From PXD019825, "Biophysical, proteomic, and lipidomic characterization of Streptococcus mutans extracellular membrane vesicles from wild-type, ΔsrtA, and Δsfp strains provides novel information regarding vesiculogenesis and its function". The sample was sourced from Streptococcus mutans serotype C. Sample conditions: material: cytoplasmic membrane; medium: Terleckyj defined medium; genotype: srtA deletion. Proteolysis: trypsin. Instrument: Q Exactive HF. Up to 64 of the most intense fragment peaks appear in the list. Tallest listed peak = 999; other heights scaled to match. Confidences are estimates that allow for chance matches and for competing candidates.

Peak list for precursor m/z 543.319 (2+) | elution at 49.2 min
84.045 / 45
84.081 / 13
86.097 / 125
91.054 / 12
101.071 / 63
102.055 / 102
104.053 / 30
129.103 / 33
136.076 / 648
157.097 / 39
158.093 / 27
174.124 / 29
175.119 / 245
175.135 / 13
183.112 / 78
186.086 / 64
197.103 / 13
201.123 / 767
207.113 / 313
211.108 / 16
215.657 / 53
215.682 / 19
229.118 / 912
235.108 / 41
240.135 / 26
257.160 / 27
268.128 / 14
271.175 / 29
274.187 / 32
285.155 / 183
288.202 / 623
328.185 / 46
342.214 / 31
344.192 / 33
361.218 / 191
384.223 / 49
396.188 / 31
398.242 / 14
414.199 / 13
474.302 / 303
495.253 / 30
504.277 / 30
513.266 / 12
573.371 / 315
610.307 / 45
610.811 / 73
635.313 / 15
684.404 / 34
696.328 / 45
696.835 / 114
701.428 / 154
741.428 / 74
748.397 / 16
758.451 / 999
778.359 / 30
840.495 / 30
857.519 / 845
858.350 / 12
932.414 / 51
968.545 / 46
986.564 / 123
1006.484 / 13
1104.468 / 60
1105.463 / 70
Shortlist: {"VEVGQVISVR": 0.99}
Formula: C47H84N14O15
Theoretical neutral mass: 1084.6241 Da
Matched intensity: 70%
Backbone bonds with an ion: 9 of 9
Protein: Small ribosomal subunit protein uS4 (rpsD, P59133)
Protein positions: 134-143
Order not shown by the fragments: none
Matched peaks: 84.045 = imm. E-H2O; 86.097 = imm. L/I; 101.071 = imm. Q; 102.055 = imm. E; 129.103 = internal VG-CO; 157.097 = internal VG; 158.093 = y(1)-NH3; 175.119 = y(1); 186.086 = internal GQ; 201.123 = a(2); 211.108 = b(2)-H2O; 229.118 = b(2); 257.160 = y(2)-NH3; 274.187 = y(2); 285.155 = internal VGQ; 328.185 = b(3); 342.214 = y(6)-H2O++; 344.192 = y(3)-NH3; 361.218 = y(3); 384.223 = internal VGQV; 398.242 = internal GQVI; 414.199 = internal EVGQ; 474.302 = y(4); 495.253 = b(5)-H2O; 513.266 = b(5); 573.371 = y(5); 684.404 = y(6)-NH3; 701.428 = y(6); 741.428 = y(7)-NH3; 758.451 = y(7); 840.495 = y(8)-NH3; 857.519 = y(8); 968.545 = y(9)-H2O; 986.564 = y(9)